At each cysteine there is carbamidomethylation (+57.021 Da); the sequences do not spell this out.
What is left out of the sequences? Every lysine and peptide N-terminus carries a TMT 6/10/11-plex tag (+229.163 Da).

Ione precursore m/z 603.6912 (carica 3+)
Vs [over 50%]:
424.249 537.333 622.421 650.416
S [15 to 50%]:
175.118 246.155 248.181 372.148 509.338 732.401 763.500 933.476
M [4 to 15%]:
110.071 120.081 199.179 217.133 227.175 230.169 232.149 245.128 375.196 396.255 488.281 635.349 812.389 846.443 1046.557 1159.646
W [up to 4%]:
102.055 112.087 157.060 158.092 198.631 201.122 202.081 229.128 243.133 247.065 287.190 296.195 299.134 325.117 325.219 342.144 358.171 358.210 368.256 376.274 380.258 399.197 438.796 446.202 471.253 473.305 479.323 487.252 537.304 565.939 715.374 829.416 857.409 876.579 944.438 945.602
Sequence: GHLILLSNPFIEAR (confidence 0.99)
Calculated monoisotopic mass: 1808.0511 Da
Bonds covered: 13 of 13
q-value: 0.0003
From protein: Endothelin-converting enzyme 1 (NEMVEDRAFT_v1g105766, A7S632)
Residues: 320-333
Measured neutral mass: 1808.052 Da
Stretches of unproven order: none
Peak labels: [(175.118, "y1"), (246.155, "y2"), (375.196, "y3"), (488.281, "y4"), (635.349, "y5"), (732.401, "y6"), (846.443, "y7"), (933.476, "y8"), (1046.557, "y9"), (1159.646, "y10"), (287.190, "b1"), (424.249, "b2"), (537.333, "b3"), (650.416, "b4"), (763.500, "b5"), (876.579, "b6"), (438.796, "b6 2+"), (158.092, "y1-NH3"), (229.128, "y2-NH3"), (358.171, "y3-NH3"), (471.253, "y4-NH3"), (715.374, "y6-NH3"), (829.416, "y7-NH3"), (945.602, "b7-H2O"), (473.305, "b7-H2O 2+"), (396.255, "a2"), (509.338, "a3"), (622.421, "a4"), (199.179, "int(LI-CO)"), (201.122, "int(LS)"), (202.081, "int(SN)"), (217.133, "int(PF-CO)"), (227.175, "int(LI)"), (243.133, "int(IE)"), (245.128, "int(PF)"), (299.134, "int(SNP)"), (358.210, "int(PFI)"), (446.202, "int(SNPF)"), (487.252, "int(PFIE)"), (102.055, "imm(E)"), (110.071, "imm(H)"), (112.087, "imm(R-NH3)"), (120.081, "imm(F)"), (230.169, "tag ion")]

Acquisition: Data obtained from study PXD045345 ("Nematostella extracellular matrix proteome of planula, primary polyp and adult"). The biological source of the sample is Nematostella vectensis. The sample: material: decellularized mesoglea (extracellular matrix). Protein digestion was performed with trypsin. The measurements were made on Q Exactive.